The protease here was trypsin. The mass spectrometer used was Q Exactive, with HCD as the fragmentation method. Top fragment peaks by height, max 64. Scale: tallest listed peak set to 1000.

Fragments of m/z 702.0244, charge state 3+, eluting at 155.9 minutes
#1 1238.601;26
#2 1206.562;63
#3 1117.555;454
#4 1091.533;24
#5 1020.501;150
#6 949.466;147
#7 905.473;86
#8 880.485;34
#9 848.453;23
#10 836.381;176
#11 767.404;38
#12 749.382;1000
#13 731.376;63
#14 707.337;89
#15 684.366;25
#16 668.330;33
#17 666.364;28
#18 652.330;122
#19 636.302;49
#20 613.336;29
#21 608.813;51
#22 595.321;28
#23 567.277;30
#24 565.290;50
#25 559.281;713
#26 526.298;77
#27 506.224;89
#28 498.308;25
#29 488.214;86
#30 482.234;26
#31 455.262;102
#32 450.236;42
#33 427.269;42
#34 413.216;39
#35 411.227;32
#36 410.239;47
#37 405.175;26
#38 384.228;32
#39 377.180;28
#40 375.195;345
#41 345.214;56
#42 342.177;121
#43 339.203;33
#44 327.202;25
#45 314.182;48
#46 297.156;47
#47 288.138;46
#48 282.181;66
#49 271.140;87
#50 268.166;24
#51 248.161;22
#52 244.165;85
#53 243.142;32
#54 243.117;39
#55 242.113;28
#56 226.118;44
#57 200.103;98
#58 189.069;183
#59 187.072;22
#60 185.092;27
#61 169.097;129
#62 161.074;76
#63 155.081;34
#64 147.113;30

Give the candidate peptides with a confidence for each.
* GAAAALASATIDADGVPSGYTPK: 99%

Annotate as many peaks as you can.
147.113 -> y1 | 185.092 -> PS internal | 187.072 -> DA internal | 200.103 -> b3 | 242.113 -> PSG internal | 244.165 -> y2 | 271.140 -> b4 | 314.182 -> a5 | 327.202 -> y3-H2O | 342.177 -> b5 | 345.214 -> y3 | 375.195 -> y7++ | 405.175 -> PSGY internal | 427.269 -> a6 | 455.262 -> b6 | 506.224 -> PSGYT internal | 526.298 -> b7 | 595.321 -> b8-H2O | 613.336 -> b8 | 652.330 -> y6 | 666.364 -> b9-H2O | 684.366 -> b9 | 731.376 -> y7-H2O | 749.382 -> y7 | 767.404 -> b10-H2O | 848.453 -> y8 | 880.485 -> b11-H2O | 905.473 -> y9 | 1020.501 -> y10 | 1091.533 -> y11 | 1206.562 -> y12 | 1238.601 -> b15-H2O
Probably mixed in: GMVPAIEAADAMTK (2+), giving 189.069 -> b2 | 248.161 -> y2 | 288.138 -> b3 | 450.236 -> y4 | 636.302 -> y6 | 707.337 -> y7 | 836.381 -> y8 | 949.466 -> y9 | 1117.555 -> y11